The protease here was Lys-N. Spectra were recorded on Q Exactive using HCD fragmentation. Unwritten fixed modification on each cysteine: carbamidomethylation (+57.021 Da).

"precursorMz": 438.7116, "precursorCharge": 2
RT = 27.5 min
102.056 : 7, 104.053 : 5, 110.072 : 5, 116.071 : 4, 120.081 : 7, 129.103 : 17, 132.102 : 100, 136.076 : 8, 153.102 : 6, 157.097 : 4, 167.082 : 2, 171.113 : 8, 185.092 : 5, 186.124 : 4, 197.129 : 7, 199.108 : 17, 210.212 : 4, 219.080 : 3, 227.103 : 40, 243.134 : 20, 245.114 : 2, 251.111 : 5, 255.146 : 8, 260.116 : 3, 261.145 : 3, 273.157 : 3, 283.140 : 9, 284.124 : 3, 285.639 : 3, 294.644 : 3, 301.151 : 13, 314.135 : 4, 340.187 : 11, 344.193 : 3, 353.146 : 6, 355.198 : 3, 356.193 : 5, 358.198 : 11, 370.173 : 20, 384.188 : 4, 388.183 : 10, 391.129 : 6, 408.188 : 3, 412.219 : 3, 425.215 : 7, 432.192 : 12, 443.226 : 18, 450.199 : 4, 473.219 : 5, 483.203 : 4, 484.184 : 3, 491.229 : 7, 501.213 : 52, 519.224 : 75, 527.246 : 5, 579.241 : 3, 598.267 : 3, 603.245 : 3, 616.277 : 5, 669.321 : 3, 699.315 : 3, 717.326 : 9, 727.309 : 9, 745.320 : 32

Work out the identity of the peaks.
132.10 is y1, 519.22 is b5, 501.21 is b5-H2O, 227.10 is int. PE, 745.32 is b7, 243.13 is y2-H2O, 199.11 is int. PE-CO, 301.15 is b3, 432.19 is b4, 358.20 is y3, 340.19 is y3-H2O, 717.33 is a7, 283.14 is b3-H2O, 727.31 is b7-H2O, 102.06 is E immonium, 491.23 is a5, 391.13 is int. GDMS, 251.11 is b5-H2O++, 185.09 is int. SP, 616.28 is b6, 104.05 is M immonium, 314.14 is int. SPE, 157.10 is int. SP-CO, 186.12 is b2, 261.15 is y2, 260.12 is b5++, 284.12 is b3-NH3, 273.16 is a3, 219.08 is int. MS, 598.27 is b6-H2O, 167.08 is int. SP-H2O

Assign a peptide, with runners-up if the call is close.
KGDMSPEL
Estimated confidence: 99%

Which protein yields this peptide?
Dynein light chain (BOX15_Mlig021901g1, A0A267F0U4), residues 31 to 38; number of other genes with the same peptide: 5.